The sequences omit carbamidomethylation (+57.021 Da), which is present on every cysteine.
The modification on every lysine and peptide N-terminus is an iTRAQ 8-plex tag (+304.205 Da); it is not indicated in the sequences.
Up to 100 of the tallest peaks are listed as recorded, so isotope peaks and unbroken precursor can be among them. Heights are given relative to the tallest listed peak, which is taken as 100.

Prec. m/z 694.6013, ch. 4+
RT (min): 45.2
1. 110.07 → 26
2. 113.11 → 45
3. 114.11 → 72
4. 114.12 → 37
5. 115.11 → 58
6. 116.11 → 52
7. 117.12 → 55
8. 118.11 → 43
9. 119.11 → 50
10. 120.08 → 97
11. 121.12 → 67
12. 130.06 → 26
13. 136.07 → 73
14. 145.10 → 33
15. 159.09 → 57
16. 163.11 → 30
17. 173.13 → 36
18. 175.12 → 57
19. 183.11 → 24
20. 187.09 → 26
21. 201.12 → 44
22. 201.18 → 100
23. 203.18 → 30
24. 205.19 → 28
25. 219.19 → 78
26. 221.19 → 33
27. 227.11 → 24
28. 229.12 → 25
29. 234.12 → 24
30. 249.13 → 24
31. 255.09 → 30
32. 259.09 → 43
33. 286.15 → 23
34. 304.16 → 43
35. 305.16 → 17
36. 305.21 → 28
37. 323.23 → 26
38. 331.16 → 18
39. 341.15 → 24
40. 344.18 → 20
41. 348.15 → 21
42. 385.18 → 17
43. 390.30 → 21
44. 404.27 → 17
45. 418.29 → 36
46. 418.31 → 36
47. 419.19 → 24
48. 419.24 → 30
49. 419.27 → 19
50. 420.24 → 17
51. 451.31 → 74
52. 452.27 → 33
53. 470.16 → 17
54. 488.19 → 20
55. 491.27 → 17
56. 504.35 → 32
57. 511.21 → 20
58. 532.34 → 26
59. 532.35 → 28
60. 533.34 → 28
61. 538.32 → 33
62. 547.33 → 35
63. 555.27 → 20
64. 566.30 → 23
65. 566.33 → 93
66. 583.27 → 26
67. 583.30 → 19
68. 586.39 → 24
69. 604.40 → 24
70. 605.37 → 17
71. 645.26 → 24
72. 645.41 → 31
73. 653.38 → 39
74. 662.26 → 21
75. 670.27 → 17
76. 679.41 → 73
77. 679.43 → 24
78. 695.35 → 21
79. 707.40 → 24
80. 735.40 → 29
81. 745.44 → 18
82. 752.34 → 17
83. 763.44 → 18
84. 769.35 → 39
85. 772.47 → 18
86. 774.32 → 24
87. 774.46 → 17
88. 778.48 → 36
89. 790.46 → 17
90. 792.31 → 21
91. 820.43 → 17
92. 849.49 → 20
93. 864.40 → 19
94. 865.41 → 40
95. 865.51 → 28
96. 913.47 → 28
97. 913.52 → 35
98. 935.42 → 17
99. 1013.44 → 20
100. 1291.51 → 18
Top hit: FNIVSPGADM(+15.99)SIYFPYSDK - high
Modifications: oxidation on M10 | Elemental formula: C114[13C]14H191N27[15N]2O37S | Calculated monoisotopic mass: 2774.4087 Da | Intensity explained: 28% | Backbone bonds with an ion: 7 of 18 | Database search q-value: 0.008
Peak annotations:
* 451.31 = y1
* 653.38 = y3
* 452.27 = b1
* 566.33 = b2
* 679.41 = b3
* 778.48 = b4
* 865.51 = b5
* 136.07 = Y immonium
* 113.11 = reporter ion
* 114.11 = reporter ion
* 114.12 = reporter ion
* 115.11 = reporter ion
* 116.11 = reporter ion
* 117.12 = reporter ion
* 118.11 = reporter ion
* 119.11 = reporter ion
* 121.12 = reporter ion

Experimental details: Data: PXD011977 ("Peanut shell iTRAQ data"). The sample comes from Arachis hypogaea. Recorded for this sample: run type: fraction series; material: shell; extract: high-pH reversed-phase peptide fraction; itraq channels: mixed treatment conditions. Protease: trypsin. Note that the instrument was TripleTOF 5600.